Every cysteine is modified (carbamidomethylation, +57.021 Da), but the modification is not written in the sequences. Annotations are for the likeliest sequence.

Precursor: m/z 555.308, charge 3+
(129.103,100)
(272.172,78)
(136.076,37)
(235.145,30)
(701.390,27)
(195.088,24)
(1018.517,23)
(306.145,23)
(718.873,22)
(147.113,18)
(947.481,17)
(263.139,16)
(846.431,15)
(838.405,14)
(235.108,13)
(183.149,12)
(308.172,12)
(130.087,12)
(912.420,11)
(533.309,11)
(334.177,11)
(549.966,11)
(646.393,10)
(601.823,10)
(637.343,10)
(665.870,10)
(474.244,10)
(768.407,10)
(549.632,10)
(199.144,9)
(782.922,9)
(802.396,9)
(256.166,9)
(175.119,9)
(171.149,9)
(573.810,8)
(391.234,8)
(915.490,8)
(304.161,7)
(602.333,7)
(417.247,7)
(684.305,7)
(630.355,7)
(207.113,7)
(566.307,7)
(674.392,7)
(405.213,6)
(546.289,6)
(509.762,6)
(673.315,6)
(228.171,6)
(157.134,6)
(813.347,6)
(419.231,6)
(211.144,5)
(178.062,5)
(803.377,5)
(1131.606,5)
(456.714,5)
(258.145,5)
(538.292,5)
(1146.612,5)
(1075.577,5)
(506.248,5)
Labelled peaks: y1-18 = 129.103, y1-17 = 130.087, imm. Y = 136.076, y1 = 147.113, b2-17 = 211.144, b2 = 228.171, internal-AAI = 256.166, y2-17 = 258.145, internal-YAA = 306.145, internal-VYA = 334.177, b3 = 391.234, internal-VYAA = 405.213, y4 = 417.247, internal-YAAI = 419.231, y9(2+) = 474.244, y10(2+) = 509.762, b5 = 533.309, y5 = 546.289, precursor-17(3+) = 549.632, precursor-17(3+) 13C = 549.966, y11(2+) = 566.307, y12(2+) = 601.823, y12(2+) 13C = 602.333, y13(2+) = 637.343, b6 = 646.393, y14(2+) = 718.873, y15(2+) = 768.407, y8 = 846.431, y9 = 947.481, y10 = 1018.517, y11 = 1131.606
Plausible peptides:
1) KVYAAIATGDKEAAQK (confidence 99%)
Modifications: none; Elemental formula: C73H122N20O24; Explained intensity: 53%; Bond coverage: 11 of 15; Species: Photorhabdus laumondii; Neutral mass: 1662.902 Da

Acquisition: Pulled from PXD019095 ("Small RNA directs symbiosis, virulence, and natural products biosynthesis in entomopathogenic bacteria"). Sample source (organism): Photorhabdus laumondii. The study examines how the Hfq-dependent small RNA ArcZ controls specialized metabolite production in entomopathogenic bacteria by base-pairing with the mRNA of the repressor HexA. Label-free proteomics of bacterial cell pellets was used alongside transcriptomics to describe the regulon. The protease used was trypsin. These spectra were measured on Q Exactive.